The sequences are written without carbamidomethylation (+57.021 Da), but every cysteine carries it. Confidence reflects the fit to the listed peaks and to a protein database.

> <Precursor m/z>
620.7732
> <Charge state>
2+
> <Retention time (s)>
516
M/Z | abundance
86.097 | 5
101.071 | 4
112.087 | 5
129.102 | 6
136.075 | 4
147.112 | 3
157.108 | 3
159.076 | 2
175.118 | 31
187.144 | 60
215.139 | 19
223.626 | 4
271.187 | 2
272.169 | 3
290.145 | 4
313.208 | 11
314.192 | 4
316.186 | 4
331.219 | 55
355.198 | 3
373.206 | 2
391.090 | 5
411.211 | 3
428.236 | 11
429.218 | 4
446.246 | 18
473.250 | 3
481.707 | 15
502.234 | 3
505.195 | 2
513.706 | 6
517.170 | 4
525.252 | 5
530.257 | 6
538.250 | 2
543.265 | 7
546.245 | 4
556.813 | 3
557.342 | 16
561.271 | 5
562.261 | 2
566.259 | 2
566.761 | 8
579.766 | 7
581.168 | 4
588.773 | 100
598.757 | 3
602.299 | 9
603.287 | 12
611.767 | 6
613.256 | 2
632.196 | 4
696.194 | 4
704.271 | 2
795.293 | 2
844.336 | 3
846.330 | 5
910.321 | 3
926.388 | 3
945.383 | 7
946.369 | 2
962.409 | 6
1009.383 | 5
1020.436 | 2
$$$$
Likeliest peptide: TITGM[Oxidation]CN[Deamidated]N[Deamidated]RR
P(correct): 0.99
Modified residues: oxidation on M5, deamidation on N7 and deamidation on N8; Elemental formula: C46H81N17O19S2; Theoretical neutral mass: 1239.5336 Da; Precursor mass error: -1.4 ppm; Share of listed intensity explained: 73%; Backbone bonds with an ion: 7 of 9; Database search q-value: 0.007; Protein: Myeloperoxidase (MPO, P05164); Position in protein: 175-184; Precursor neutral mass: 1239.532 Da; Stretches of unproven order: T1-I2, M5-C6
Identified fragments: 175.118 (y1); 331.219 (y2); 446.246 (y3); 561.271 (y4); 513.706 (y8++); 215.139 (b2); 316.186 (b3); 373.206 (b4); 795.293 (b7); 910.321 (b8); 157.108 (y1-H2O); 313.208 (y2-H2O); 314.192 (y2-NH3); 428.236 (y3-H2O); 429.218 (y3-NH3); 543.265 (y4-H2O); 704.271 (y5-NH3); 962.409 (y8-CH4SO); 1009.383 (y8-NH3); 481.707 (y8-CH4SO++); 505.195 (y8-NH3++); 355.198 (b4-H2O); 502.234 (b5-H2O); 846.330 (b8-CH4SO); 187.144 (a2); 588.773 (p-CH4SO++); 611.767 (p-H2O++); 159.076 (TG internal); 391.090 (CN[Deamidated]N[Deamidated] internal); 86.097 (imm(L/I)); 112.087 (imm(R-NH3))

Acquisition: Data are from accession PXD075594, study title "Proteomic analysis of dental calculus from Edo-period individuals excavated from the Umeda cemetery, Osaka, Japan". Biological source: Homo sapiens. Experimental condition: material: dental calculus (archaeological). Digest: trypsin. Instrument: Q Exactive Plus, HCD.